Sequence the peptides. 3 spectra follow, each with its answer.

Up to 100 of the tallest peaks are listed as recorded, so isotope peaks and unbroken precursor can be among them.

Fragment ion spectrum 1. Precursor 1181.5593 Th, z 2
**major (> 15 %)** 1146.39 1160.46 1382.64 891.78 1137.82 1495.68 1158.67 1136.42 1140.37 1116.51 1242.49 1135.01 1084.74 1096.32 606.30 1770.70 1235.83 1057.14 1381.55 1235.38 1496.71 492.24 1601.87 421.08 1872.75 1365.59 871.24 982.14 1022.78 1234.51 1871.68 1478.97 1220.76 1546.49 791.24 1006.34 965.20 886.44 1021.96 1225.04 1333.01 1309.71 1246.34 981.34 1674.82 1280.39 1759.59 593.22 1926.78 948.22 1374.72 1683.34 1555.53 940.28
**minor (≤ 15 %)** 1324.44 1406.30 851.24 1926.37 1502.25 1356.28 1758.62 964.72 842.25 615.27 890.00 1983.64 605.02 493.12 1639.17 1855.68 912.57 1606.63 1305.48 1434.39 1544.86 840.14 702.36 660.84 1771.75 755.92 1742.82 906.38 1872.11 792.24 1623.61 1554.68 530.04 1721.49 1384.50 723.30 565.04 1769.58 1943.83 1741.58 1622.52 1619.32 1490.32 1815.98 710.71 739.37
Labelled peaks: 421.08 y4 | 492.24 y5 | 605.02 y6 | 791.24 y8 | 1006.34 y10 | 1234.51 y12 | 1381.55 y13 | 1622.52 y15 | 593.22 b5 | 981.34 b8 | 1242.49 b10 | 723.30 b6-NH3 | 851.24 b7-NH3 | 1554.68 b13-NH3 | 792.24 y8 13C | 1623.61 y15 13C
Rank 1: DNSLYFQLFNNTNSVLAGNCK, probability 0.90

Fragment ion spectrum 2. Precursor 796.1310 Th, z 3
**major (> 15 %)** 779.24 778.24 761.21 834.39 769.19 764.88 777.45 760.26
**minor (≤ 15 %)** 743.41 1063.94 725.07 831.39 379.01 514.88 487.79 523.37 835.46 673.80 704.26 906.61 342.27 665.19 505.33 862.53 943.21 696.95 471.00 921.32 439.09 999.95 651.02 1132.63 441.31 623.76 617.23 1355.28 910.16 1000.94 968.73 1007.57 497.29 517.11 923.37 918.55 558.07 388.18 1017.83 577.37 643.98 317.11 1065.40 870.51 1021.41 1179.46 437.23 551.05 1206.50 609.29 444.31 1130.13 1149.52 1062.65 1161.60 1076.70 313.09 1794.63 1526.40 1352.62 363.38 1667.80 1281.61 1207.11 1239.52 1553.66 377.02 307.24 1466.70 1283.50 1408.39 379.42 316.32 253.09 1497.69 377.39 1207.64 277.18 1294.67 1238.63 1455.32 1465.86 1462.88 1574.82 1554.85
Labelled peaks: 317.11 y3 | 388.18 y4 | 777.45 y7 | 834.39 y8 | 1238.63 y12 | 906.61 y17(2+) | 1352.62 b12 | 1465.86 b13 | 918.55 b17(2+) | 444.31 b4-H2O | 870.51 b8-H2O | 835.46 y8 13C
Rank 1: NFLSILSIFIGFLSGIIYAVAK, probability 0.90

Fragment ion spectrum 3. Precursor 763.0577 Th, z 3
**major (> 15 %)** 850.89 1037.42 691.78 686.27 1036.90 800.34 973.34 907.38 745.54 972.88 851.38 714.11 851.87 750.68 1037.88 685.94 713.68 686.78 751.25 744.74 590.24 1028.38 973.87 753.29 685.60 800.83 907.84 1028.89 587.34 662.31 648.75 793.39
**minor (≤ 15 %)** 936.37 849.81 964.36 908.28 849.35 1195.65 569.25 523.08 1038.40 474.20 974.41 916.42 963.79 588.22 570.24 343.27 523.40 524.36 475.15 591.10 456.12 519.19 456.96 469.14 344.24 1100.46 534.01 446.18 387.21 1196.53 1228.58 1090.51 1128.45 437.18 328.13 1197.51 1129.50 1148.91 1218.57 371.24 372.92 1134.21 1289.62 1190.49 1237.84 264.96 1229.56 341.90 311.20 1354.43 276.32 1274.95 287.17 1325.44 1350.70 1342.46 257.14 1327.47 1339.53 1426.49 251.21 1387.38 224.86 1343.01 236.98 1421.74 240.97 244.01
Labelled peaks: 519.19 y4 | 590.24 y5 | 686.27 y12(2+) | 750.68 y13(2+) | 800.34 y14(2+) | 534.01 y14(3+) | 850.89 y15(2+) | 907.38 y16(2+) | 973.34 y17(2+) | 1037.42 y18(2+) | 691.78 y18(3+) | 343.27 b3 | 474.20 b4 | 587.34 b5 | 916.42 b8 | 1100.46 b10 | 1228.58 b11 | 793.39 b14(2+) | 849.81 b15(2+) | 387.21 y3-H2O | 456.12 b4-H2O | 569.25 b5-H2O | 446.18 a4 | 964.36 y17-H2O(2+) or y17-NH3(2+) | 1028.38 y18-H2O(2+) or y18-NH3(2+) | 588.22 b5 13C | 591.10 y5 13C | 1229.56 b11 13C
Rank 1: TLQMLTVEPSKNNQIANEEK, probability 0.99

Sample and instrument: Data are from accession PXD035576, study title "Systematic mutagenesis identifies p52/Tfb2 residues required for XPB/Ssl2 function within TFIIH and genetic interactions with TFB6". Organism(s): Saccharomyces cerevisiae. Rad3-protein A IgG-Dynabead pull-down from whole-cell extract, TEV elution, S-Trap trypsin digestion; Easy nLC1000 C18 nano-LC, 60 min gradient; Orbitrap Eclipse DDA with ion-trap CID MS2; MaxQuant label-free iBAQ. enzyme=trypsin. MS/MS acquired on Orbitrap Eclipse. MS2 resolution: low (0.5 m/z tolerance).